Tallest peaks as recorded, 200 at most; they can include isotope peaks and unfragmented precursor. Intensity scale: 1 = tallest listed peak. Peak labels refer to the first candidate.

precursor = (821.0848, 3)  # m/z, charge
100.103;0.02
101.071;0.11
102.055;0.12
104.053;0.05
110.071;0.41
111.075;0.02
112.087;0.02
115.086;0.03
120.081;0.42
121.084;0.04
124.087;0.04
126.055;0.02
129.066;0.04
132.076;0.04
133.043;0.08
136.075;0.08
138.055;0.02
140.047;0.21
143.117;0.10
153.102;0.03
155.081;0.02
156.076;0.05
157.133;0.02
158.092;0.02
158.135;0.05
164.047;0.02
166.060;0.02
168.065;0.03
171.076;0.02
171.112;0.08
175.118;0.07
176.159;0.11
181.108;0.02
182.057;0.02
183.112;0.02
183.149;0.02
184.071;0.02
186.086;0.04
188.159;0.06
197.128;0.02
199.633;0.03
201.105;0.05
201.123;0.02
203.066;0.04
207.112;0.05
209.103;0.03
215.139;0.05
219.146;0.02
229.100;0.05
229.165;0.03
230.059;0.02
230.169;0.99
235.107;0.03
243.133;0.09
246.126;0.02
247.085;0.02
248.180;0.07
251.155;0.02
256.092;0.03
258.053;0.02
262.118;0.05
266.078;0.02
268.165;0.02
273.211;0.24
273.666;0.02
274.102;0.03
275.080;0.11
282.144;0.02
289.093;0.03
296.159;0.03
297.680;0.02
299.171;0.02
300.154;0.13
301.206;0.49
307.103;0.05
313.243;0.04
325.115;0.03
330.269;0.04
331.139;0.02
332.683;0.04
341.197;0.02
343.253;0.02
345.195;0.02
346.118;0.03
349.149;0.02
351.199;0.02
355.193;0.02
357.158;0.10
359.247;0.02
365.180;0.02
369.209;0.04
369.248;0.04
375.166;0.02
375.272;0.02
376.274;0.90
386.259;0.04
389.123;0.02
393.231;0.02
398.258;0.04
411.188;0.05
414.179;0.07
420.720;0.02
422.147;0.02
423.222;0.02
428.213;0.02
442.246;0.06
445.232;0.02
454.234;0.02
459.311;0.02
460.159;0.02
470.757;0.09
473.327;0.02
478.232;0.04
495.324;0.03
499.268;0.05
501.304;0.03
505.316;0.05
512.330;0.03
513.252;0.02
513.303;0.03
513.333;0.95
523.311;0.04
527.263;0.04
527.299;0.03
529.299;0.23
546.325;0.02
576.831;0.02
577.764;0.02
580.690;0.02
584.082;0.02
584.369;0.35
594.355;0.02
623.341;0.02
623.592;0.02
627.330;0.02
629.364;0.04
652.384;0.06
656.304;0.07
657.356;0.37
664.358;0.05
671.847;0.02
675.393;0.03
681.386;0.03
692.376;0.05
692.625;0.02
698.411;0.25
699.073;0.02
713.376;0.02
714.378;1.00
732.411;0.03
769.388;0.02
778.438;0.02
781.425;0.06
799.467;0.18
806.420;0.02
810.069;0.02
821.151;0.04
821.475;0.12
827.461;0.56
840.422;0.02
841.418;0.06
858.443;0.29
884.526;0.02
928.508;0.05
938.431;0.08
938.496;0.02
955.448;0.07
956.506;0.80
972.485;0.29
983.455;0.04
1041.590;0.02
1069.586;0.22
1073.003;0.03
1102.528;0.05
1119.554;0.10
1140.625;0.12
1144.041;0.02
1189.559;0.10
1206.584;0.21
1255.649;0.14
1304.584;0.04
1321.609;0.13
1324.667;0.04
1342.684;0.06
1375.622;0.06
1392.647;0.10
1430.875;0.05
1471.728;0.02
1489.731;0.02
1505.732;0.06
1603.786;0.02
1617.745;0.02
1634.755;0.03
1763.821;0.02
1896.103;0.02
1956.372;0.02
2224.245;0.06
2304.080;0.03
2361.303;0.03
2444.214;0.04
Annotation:
imm(Q)	101.071
imm(E)	102.055
imm(M)	104.053
imm(H)	110.071
imm(H) M+1	111.075
imm(F)	120.081
imm(F) M+1	121.084
imm(C(cam))	133.043
internal GI-CO	143.117
internal QG-CO	158.092
internal GI	171.112
internal AH-CO	181.108
internal QG	186.086
internal PM-CO	201.105
internal DS	203.066
internal SF-CO	207.112
internal AH	209.103
internal IE-CO	215.139
internal PM	229.100
intact tag	230.169
internal SF	235.107
internal IE	243.133
internal NC(+57.02)-CO	247.085
internal ADS-H2O	256.092
internal FN	262.118
a1	273.211
internal ADS	274.102
internal NC(+57.02)	275.080
internal GIE-H2O	282.144
internal QGI	299.171
internal GIE	300.154
b1	301.206
internal SFN-H2O	331.139
y4-NH3^2	341.197
internal C(+57.02)NA	346.118
internal SFN	349.149
internal PMQ	357.158
y1-NH3	359.247
y1	376.274
internal NC(+57.02)N	389.123
b2	398.258
internal PMQG	414.179
internal FNC(+57.02)	422.147
internal QGIE	428.213
internal NC(+57.02)NA	460.159
y6-NH3^2	478.232
y2-H2O	495.324
a3	501.304
y2	513.333
internal PMQGI	527.263
b3	529.299
y3	584.369
a4	629.364
internal PMQGIE	656.304
b4	657.356
y4-NH3	681.386
y4	698.411
b5	714.378
a6	799.467
b6	827.461
y5-NH3	841.418
y5	858.443
a7	928.508
b7-H2O	938.496
b7	956.506
y6	972.485
a8	1041.590
b8	1069.586
y7-NH3	1102.528
y7	1119.554
b9	1140.625
y8-NH3	1189.559
y8	1206.584
b10	1255.649
y9-NH3	1304.584
y9	1321.609
b11-H2O	1324.667
b11	1342.684
y10-NH3	1375.622
y10	1392.647
b12-H2O	1471.728
y11	1505.732
b13	1603.786
y12-NH3	1617.745
b14	1763.821
ID: (+229.16)-APMQGIELADSFNC(+57.02)NAHK(+229.16) (99%)
Modifications: a TMT 6/10/11-plex tag on the N-terminus, carbamidomethylation on C14 and a TMT 6/10/11-plex tag on K18 | Elemental formula: C100[13C]8H171N27[15N]2O32S2 | Precursor mass error: +1.2 ppm | Matched intensity: 76% | Backbone bonds with an ion: 17 of 17 | Source protein: Aromatic-L-amino-acid decarboxylase (NEMVEDRAFT_v1g204120, A7RYR9) | Protein positions: 291-308 | Protein's organism: Nematostella vectensis | Residues the ladder does not order: none

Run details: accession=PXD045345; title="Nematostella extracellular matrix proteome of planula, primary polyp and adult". The biological material was derived from Nematostella vectensis. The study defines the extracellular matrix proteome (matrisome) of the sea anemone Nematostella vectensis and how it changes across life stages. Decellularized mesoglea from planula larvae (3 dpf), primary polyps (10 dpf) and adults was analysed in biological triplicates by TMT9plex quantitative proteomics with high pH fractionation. Sample conditions: material: decellularized mesoglea (extracellular matrix). The protein sample was treated with trypsin for digestion. The mass spectrometer was Q Exactive.